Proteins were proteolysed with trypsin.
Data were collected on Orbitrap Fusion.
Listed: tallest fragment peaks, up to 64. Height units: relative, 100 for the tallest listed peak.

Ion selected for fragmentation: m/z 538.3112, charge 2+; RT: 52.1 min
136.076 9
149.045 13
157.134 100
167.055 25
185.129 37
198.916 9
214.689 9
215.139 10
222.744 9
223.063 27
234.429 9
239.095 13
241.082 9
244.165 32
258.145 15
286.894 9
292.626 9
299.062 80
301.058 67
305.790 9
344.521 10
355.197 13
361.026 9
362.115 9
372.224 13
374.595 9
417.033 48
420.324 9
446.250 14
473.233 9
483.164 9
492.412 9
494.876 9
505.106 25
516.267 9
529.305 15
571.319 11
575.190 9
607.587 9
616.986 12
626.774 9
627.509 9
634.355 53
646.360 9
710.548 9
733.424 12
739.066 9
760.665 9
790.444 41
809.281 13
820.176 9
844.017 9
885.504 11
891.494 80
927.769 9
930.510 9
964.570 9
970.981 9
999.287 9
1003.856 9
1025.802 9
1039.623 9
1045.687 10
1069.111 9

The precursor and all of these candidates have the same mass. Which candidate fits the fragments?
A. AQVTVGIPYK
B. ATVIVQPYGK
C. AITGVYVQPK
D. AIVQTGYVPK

Answer: C

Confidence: 0.99
Peak identities:
m/z 244.165: y2
m/z 372.224: y3
m/z 634.355: y5
m/z 733.424: y6
m/z 790.444: y7
m/z 891.494: y8
m/z 446.250: y8++
m/z 185.129: b2
m/z 355.197: y3-NH3
m/z 157.134: a2
m/z 529.305: parent-H2O++
m/z 258.145: int TGV
m/z 136.076: imm Y